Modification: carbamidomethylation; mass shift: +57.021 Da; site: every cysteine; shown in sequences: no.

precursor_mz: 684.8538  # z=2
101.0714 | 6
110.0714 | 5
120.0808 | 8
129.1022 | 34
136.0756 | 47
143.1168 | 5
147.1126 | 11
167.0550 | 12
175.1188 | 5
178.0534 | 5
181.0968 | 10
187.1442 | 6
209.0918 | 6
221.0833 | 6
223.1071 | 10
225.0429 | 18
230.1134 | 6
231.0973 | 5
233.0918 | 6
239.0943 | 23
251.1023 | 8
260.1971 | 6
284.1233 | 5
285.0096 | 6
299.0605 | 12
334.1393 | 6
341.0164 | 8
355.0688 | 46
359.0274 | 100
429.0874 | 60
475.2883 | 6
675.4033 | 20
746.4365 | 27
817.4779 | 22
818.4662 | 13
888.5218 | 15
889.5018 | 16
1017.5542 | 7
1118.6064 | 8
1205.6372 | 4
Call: YSTQ[+0.9840]AAASITNIK
Probability: 95%
PTMs: deamidation on Q4 | Calculated monoisotopic mass: 1367.6933 Da | Cleavages seen: 10 of 12 | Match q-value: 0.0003 | Organism: Flavobacterium johnsoniae | Observed mass: 1367.693 Da
Peak assignments:
ion	m/z
y1 +K	147.1126
y2 +I	260.1971
y4 +TN	475.2883
y6 +SI	675.4033
y7 +A	746.4365
y8 +A	817.4779
y9 +A	888.5218
y10 +Q[+0.9840]	1017.5542
y11 +T	1118.6064
y12 +S	1205.6372
b2 +YS	251.1023
y1-H2O	129.1022
b2-H2O	233.0918
b3-H2O	334.1393
a2	223.1071
internal-AAS	230.1134
Y immonium	136.0756

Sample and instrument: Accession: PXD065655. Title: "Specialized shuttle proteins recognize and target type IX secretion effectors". The sample was obtained from Flavobacterium johnsoniae. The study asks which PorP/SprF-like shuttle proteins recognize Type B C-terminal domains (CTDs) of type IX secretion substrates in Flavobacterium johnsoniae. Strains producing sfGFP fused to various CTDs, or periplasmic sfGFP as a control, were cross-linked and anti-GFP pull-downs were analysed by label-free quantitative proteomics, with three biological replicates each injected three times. Sample conditions: strain: CJ1827 (streptomycin-resistant derivative of ATCC 17061); material: cell lysate; medium: Casitone Yeast Extract (CYE); extract: anti-GFP co-immunoprecipitation after DSSO cross-linking. The digesting enzyme was trypsin. The experiment used Q Exactive Plus as its mass spectrometer. Peaks come from MaxQuant's processed lists, in which most multiply charged fragments are given as 1+.